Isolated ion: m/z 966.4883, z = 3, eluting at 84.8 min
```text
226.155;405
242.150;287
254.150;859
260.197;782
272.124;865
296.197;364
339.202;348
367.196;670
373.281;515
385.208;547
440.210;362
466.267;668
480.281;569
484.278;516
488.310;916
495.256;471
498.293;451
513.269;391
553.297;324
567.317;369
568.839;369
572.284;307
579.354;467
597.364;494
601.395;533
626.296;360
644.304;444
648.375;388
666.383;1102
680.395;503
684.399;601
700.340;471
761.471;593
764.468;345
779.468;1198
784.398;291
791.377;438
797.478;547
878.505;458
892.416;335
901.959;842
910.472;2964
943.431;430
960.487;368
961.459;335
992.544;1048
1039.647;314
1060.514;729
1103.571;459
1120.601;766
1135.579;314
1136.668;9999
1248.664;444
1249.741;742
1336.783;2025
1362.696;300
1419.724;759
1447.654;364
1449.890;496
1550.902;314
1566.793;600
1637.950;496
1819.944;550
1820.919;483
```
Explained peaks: 260.197: y2 +IK; 373.281: y3 +L; 488.310: y4 +D; 601.395: y5 +L; 764.468: y6 +Y; 878.505: y7 +N; 992.544: y8 +N; 1120.601: y9 +Q; 1248.664: y10 +Q; 1362.696: y11 +N; 1419.724: y12 +G; 1566.793: y13 +F; 1819.944: y16 +PGV; 910.472: y16++; 272.124: b3 +EAA; 385.208: b4 +L; 513.269: b5 +Q; 644.304: b6 +M; 791.377: b7 +F; 892.416: b8 +T; 1103.571: y9-NH3; 901.959: y16-NH3++; 367.196: b4-H2O; 495.256: b5-H2O; 626.296: b6-H2O; 961.459: b9-H2O; 1060.514: b10-H2O; 960.487: precursor-H2O+++; 254.150: internal VPG; 572.284: internal PGVFGN
First choice: EAALQMFTSVPGVFGNQQNNYLDLIK
Estimated confidence: secure
Next best: none
Mods: none | Theoretical neutral mass: 2896.4429 Da | Precursor error: +0.0 ppm | Matched intensity: 41% | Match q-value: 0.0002 | From protein: Uncharacterized protein (PSYICH_LOCUS3710, A0A9P0CPN2) | Location: 119-144 | Measured neutral mass: 2896.443 Da | Stretches of unproven order: E1-A3, S9-V10, P11-V13, I25-K26

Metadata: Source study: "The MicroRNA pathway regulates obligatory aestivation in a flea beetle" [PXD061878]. Source species: Psylliodes chrysocephalus. Sample details: material: whole body, adult females (pool of 4). enzyme=trypsin. Instrument used: Q Exactive. Fragmentation used: HCD.